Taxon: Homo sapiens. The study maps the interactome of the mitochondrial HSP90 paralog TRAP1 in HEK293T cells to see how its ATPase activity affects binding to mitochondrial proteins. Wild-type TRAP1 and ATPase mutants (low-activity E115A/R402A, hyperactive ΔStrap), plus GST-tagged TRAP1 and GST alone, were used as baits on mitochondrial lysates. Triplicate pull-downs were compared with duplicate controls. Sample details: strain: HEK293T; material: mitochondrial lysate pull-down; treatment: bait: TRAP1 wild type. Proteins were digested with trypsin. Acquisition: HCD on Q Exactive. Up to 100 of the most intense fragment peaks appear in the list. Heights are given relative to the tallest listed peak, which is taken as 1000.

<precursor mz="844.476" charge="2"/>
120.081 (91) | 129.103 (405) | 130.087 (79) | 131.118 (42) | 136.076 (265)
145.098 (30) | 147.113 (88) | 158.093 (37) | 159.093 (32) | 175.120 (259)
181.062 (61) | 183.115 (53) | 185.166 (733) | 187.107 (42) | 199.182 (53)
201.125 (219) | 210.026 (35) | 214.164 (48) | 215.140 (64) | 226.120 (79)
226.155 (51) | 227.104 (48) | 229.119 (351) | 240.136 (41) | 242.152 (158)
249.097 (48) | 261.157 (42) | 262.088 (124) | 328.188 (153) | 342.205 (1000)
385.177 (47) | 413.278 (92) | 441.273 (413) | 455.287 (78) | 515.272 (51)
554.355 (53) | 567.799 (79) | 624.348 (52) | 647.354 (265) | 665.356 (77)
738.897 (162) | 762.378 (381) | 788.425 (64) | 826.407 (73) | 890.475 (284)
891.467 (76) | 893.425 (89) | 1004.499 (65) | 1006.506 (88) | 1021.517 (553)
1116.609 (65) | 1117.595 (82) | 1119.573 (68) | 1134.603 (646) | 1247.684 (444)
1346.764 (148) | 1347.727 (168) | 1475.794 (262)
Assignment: IVEVLLMKDRETNK
Confidence: 99%
Mods: none; Monoisotopic mass: 1686.9338 Da; Share of listed intensity explained: 71%; Cleavages seen: 10 of 13; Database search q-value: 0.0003; Measured neutral mass: 1686.937 Da; Order not fixed by the main ion series: I1-V2, R10-T12
Assignments: 129.103 -> y1-H2O; 130.087 -> y1-NH3; 147.113 -> y1; 185.166 -> a2; 201.125 -> internal VE-CO; 229.119 -> internal VE; 261.157 -> y2; 328.188 -> internal VEV; 342.205 -> b3; 413.278 -> a4; 441.273 -> b4; 455.287 -> b8-NH3++; 554.355 -> b5; 567.799 -> y9++; 624.348 -> y10++; 647.354 -> y5; 762.378 -> y6; 890.475 -> y7; 1004.499 -> y8-NH3; 1021.517 -> y8; 1134.603 -> y9; 1247.684 -> y10; 1346.764 -> y11; 1475.794 -> y12